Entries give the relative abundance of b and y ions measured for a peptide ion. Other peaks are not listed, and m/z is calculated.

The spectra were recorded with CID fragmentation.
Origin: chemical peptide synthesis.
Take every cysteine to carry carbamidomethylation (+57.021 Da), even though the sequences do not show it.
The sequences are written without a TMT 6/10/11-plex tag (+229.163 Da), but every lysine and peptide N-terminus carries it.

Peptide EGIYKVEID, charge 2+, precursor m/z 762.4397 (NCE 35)
1277.751 -> 0.01 "b(7)"
1165.667 -> 0.07 "y(8)"
1148.708 -> 0.01 "b(6)"
1108.645 -> 0.01 "y(7)"
1049.640 -> 0.01 "b(5)"
995.561 -> 0.08 "y(6)"
832.498 -> 0.04 "y(5)"
695.921 -> 0.27 "b(8)^2"
692.382 -> 0.03 "b(4)"
639.379 -> 1.00 "b(7)^2"
574.858 -> 0.14 "b(6)^2"
529.318 -> 0.05 "b(3)"
525.323 -> 0.16 "b(5)^2"
416.234 -> 0.03 "b(2)"
359.213 -> 0.04 "b(1)"

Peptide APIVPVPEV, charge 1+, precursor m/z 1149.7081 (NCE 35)
1032.629 -> 0.14 "b(8)"
849.508 -> 0.30 "y(8)"
806.534 -> 0.83 "b(6)"
707.465 -> 0.06 "b(5)"
639.371 -> 0.03 "y(6)"
610.413 -> 1.00 "b(4)"
540.303 -> 0.17 "y(5)"
511.344 -> 0.22 "b(3)"
398.260 -> 0.03 "b(2)"
344.182 -> 0.06 "y(3)"

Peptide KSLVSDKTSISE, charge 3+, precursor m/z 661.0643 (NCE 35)
1394.758 -> 0.01 "y(11)"
1194.641 -> 0.04 "y(9)"
1095.573 -> 0.10 "y(8)"
1088.672 -> 0.05 "b(6)"
1008.541 -> 0.03 "y(7)"
917.566 -> 0.02 "b(11)^2"
893.514 -> 0.19 "y(6)"
886.613 -> 0.04 "b(4)"
874.050 -> 0.10 "b(10)^2"
817.508 -> 0.13 "b(9)^2"
787.544 -> 0.05 "b(3)"
773.992 -> 0.08 "b(8)^2"
723.468 -> 0.10 "b(7)^2"
674.460 -> 0.01 "b(2)"
597.824 -> 0.06 "y(9)^2"
587.428 -> 0.05 "b(1)"
544.839 -> 1.00 "b(6)^2"
536.256 -> 0.22 "y(5)"
487.326 -> 0.04 "b(5)^2"
443.810 -> 0.20 "b(4)^2"
394.276 -> 0.23 "b(3)^2"
337.734 -> 0.07 "b(2)^2"
294.218 -> 0.03 "b(1)^2"
235.092 -> 0.03 "y(2)"

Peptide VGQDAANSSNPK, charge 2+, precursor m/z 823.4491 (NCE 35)
1317.660 -> 0.14 "y(11)"
1270.623 -> 0.04 "b(11)"
1260.638 -> 0.02 "y(10)"
1173.570 -> 0.54 "b(10)"
1132.580 -> 0.14 "y(9)"
1059.527 -> 0.09 "b(9)"
1017.553 -> 0.72 "y(8)"
972.495 -> 0.06 "b(8)"
946.516 -> 0.15 "y(7)"
885.463 -> 0.14 "b(7)"
875.478 -> 0.15 "y(6)"
771.420 -> 0.23 "b(6)"
761.435 -> 0.21 "y(5)"
700.383 -> 0.24 "b(5)"
674.403 -> 0.15 "y(4)"
659.333 -> 0.02 "y(11)^2"
630.823 -> 0.20 "y(10)^2"
629.346 -> 1.00 "b(4)"
587.371 -> 0.07 "y(3)"
514.319 -> 0.10 "b(3)"
473.328 -> 0.79 "y(2)"
386.260 -> 0.05 "b(2)"
376.276 -> 0.18 "y(1)"
329.239 -> 0.10 "b(1)"